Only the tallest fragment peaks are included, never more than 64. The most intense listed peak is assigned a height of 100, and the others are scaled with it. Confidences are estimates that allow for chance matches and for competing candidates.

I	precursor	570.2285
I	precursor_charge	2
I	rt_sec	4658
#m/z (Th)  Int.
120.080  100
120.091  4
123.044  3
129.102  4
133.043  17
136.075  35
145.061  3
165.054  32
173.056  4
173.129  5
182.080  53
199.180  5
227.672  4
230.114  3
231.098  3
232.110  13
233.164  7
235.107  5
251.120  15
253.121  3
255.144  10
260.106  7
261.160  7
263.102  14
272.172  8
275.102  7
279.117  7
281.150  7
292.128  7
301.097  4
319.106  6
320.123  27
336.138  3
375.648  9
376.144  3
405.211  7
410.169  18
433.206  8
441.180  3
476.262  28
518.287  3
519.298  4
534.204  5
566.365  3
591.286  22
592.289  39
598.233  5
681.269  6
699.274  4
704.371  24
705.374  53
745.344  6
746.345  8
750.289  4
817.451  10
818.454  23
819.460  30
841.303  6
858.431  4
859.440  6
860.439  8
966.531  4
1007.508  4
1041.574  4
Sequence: FDFMGTC(+57.02)VY - 0.99
Modifications: carbamidomethylation on C7; Calculated monoisotopic mass: 1138.4464 Da; Mass error: -3.4 ppm; Matched intensity: 36%; Cleavages seen: 6 of 8; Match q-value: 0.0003; Protein: IgGFc-binding protein (FCGBP, Q9Y6R7); Observed mass: 1138.442 Da; Termini: one end was not made by the enzyme; Residues the ladder does not order: F1-D2, M4-G5
Peak annotations:
| m/z | ion |
|---|---|
| 120.080 | imm F |
| 182.080 | y(1) |
| 136.075 | imm Y |
| 410.169 | b(3) |
| 133.043 | imm C(cam) |
| 263.102 | b(2) |
| 281.150 | y(2) |
| 681.269 | b(6)-H2O |
| 841.303 | b(7)-H2O |
| 319.106 | internal GTC(+57.02) |
| 598.233 | b(5) |
| 235.107 | a(2) |
| 699.274 | b(6) |
| 301.097 | internal GTC(+57.02)-H2O |
| 441.180 | y(3) |
| 336.138 | internal FMG |

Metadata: Sample: Homo sapiens. Conditions of this sample: material: colon biopsy tissue; clinical group: severe ulcerative colitis; treatment: none (no infliximab history). Proteins were proteolysed with trypsin. The mass spectrometer used was Orbitrap Exploris 480, with HCD as the fragmentation method.